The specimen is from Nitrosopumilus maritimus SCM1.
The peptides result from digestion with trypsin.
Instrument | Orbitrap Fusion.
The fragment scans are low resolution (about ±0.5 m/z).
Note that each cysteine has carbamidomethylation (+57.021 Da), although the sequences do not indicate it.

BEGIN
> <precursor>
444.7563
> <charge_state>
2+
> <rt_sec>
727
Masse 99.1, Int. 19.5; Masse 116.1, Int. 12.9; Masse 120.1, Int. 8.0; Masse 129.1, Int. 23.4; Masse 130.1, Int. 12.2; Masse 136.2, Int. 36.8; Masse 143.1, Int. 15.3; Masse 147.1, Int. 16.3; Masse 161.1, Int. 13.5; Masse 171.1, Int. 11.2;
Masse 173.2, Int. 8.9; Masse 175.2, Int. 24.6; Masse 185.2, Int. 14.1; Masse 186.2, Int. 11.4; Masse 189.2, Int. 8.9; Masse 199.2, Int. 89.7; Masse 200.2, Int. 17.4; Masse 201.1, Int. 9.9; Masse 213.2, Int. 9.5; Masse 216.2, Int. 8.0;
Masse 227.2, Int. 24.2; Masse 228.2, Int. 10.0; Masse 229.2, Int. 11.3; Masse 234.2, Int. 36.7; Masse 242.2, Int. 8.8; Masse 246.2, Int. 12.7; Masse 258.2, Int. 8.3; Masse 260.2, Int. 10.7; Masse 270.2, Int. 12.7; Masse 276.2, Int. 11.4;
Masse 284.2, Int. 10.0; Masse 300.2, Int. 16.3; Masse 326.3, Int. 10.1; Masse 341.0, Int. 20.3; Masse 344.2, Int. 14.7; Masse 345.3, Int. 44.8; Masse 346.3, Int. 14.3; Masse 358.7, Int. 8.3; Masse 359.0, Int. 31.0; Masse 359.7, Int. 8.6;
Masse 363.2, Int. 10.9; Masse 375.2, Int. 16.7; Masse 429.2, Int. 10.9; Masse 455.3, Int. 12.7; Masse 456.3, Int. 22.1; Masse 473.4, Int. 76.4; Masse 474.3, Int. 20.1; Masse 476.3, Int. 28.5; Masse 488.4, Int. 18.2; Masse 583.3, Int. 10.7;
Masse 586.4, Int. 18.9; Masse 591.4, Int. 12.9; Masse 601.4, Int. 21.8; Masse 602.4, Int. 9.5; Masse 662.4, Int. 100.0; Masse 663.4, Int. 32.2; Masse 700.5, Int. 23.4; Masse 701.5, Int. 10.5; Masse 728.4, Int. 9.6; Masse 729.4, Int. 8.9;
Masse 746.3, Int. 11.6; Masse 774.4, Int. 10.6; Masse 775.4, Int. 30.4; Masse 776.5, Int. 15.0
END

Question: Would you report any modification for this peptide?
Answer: No, none to report.

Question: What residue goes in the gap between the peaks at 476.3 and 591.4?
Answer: Here the gap is 115.1, a match for aspartate (D) with its residue mass of 115.0.

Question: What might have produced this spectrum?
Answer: IIADLESK
P(correct): 99%

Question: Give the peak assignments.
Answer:
129.1,y1-H2O
147.1,y1
199.2,a2
216.2,y2-H2O
227.2,b2
234.2,y2
270.2,a3
363.2,y3
476.3,y4
591.4,y5
662.4,y6
663.4,y6 isotope
775.4,y7
776.5,y7 isotope

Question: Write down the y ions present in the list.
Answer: y1, y2, y3, y4, y5, y6 and y7.

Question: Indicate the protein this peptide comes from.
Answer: Valine--tRNA ligase (Nmar_1477, A9A4R9), residues 319 to 326.

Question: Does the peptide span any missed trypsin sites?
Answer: Missed sites: 0.

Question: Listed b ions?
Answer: b2.